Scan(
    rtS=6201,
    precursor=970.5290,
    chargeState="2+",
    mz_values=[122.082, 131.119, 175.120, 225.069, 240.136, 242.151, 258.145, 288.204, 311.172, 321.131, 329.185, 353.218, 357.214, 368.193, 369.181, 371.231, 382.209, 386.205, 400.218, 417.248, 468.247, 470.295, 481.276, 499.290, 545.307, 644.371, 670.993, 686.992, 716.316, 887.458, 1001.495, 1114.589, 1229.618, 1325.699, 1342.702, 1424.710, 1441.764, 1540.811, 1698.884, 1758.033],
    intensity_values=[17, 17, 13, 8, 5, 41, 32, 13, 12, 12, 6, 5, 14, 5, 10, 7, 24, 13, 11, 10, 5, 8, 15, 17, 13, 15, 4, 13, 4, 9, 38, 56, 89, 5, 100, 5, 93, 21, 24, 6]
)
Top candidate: LQSAVVLDINNEVQEIR
P(correct): 0.99
Monoisotopic mass: 1939.0375 Da; Precursor mass error: +3.1 ppm; Cleavages seen: 14 of 16; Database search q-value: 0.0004; Organism: Paramecium tetraurelia; Order not shown by the fragments: L1-Q2, N11-E12
Ion assignments: 1342.702 y11, 1441.764 y12, 1229.618 y10, 1114.589 y9, 242.151 b2, 1001.495 y8, 258.145 internal-SAV, 382.209 b4-H2O, 499.290 b5, 644.371 y5, 481.276 b5-H2O, 357.214 internal-SAVV, 386.205 internal-QSAV, 175.120 y1, 288.204 y2, 545.307 y4, 311.172 b3-H2O, 400.218 b4, 417.248 y3, 887.458 y7, 329.185 b3, 240.136 internal-SAV-H2O

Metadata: Sample from Paramecium tetraurelia. Experimental condition: material: whole-cell extract; time: beginning of sexual cycle (meiosis); medium: WGP medium, then starved; extract: anti-FLAG immunoprecipitate. The sample was digested using trypsin. Measurements were performed with Q Exactive as the instrument.